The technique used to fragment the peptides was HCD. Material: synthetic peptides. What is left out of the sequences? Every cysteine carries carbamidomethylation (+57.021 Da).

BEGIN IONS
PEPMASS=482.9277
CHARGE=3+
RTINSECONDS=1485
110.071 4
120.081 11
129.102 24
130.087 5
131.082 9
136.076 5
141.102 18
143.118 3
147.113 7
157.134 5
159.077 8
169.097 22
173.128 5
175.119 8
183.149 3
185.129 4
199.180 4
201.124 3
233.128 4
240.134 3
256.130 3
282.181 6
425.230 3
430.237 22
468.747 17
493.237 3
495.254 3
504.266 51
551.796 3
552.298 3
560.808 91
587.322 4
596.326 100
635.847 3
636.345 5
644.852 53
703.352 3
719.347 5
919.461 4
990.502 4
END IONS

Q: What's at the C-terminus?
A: Arginine, R.

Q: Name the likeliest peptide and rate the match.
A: ASPALASLSRSSSGR
Confidence: 99%

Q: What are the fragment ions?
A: 131.082 is a2, 141.102 is int PA-CO, 157.134 is int AL-CO, 159.077 is b2, 169.097 is int PA, 173.128 is int SL-CO, 175.119 is y1, 185.129 is int AL, 201.124 is int SL, 256.130 is b3, 282.181 is int PAL, 425.230 is y8++, 430.237 is y13+++, 468.747 is y9++, 493.237 is y5, 504.266 is y10++, 552.298 is y11-NH3++, 560.808 is y11++, 587.322 is y12-H2O++, 596.326 is y12++, 635.847 is y13-H2O++, 636.345 is y13-NH3++, 644.852 is y13++, 719.347 is y7-NH3, 919.461 is y9-NH3, 990.502 is y10-NH3